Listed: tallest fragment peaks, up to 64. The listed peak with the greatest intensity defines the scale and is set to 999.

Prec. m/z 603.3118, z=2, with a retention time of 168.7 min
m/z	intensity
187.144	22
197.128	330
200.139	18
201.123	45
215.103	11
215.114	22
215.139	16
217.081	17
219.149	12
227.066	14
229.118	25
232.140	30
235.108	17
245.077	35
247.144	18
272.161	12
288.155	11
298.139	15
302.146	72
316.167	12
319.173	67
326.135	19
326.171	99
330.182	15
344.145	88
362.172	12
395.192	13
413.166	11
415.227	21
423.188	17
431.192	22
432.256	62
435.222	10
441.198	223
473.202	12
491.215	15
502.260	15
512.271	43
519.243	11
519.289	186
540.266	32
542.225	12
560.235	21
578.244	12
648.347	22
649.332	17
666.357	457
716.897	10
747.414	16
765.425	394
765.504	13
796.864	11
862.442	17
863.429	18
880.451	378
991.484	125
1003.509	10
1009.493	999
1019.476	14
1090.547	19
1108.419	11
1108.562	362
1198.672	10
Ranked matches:
- (ac)-M(ox)KEVIDTVGR - 60%
Fragment ions: [(232.14, "y2"), (432.26, "y4"), (215.11, "y2-17"), (415.23, "y4-17")]

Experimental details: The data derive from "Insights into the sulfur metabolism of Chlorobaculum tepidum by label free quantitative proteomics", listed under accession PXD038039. Sample origin: Chlorobaculum tepidum TLS. Sample details: material: whole cell lysate; time: 40 hours post incubation. Protease for the digest: trypsin. Fragment ions were generated by HCD.